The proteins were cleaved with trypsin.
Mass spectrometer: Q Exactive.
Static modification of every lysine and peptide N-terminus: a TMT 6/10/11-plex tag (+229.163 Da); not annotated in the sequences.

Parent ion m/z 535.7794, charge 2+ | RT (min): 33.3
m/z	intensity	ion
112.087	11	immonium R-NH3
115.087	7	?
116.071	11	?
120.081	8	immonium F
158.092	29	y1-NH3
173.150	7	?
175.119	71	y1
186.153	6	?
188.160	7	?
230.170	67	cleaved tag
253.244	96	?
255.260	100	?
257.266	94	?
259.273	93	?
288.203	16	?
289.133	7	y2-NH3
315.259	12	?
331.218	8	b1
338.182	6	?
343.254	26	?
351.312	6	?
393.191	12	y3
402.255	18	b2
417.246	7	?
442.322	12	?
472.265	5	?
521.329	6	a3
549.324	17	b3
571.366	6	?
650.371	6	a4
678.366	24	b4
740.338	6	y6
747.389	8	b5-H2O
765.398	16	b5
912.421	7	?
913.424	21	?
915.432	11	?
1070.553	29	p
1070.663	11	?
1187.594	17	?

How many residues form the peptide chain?
Residues: 7.

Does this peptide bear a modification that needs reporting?
No modifications to list.

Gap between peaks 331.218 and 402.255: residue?
Taking the difference yields 71.037, in agreement with alanine (A), residue mass 71.037.

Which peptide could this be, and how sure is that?
#1 TAFESMR - 99%